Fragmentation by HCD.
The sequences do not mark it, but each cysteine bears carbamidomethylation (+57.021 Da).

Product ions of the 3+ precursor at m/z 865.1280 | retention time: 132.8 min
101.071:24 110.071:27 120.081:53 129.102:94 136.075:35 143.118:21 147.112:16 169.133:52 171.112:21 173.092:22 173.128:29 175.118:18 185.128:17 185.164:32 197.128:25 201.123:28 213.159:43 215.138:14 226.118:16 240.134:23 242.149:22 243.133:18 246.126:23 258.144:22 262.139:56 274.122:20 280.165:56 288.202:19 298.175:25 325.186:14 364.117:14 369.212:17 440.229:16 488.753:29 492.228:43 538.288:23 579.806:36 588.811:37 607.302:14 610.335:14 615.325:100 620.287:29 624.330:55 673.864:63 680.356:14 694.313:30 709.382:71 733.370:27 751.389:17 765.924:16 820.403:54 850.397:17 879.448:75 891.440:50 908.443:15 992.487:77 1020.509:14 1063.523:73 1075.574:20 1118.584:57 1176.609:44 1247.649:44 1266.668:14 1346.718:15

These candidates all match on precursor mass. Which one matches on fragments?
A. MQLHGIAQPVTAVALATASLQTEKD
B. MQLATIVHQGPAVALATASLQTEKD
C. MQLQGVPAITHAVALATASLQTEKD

Selected: A, MQLHGIAQPVTAVALATASLQTEKD.

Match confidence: 0.99
Marked peaks: y2 at 262.14 | y4 at 492.23 | y5 at 620.29 | y6 at 733.37 | y7 at 820.40 | y8 at 891.44 | y9 at 992.49 | y10 at 1063.52 | b6 at 680.36 | b7 at 751.39 | b8 at 879.45 | b8^2 at 440.23 | b9^2 at 488.75 | b10 at 1075.57 | b10^2 at 538.29 | b11 at 1176.61 | b11^2 at 588.81 | b12 at 1247.65 | b12^2 at 624.33 | b13 at 1346.72 | b13^2 at 673.86 | b14^2 at 709.38 | b15^2 at 765.92 | b11-18^2 at 579.81 | b12-18^2 at 615.33 | internal GI-28 at 143.12 | internal PV-28 at 169.13 | internal GI at 171.11 | internal TA at 173.09 | internal VT-28 at 173.13 | internal IA at 185.13 | internal PV at 197.13 | internal VT at 201.12 | internal QP at 226.12 | internal EK-18 at 240.13 | internal QL at 242.15 | internal EK at 258.14 | internal PVT-18 at 280.17 | internal PVT at 298.18 | internal QPV at 325.19 | internal PVTA at 369.21 | immonium Q at 101.07 | immonium H at 110.07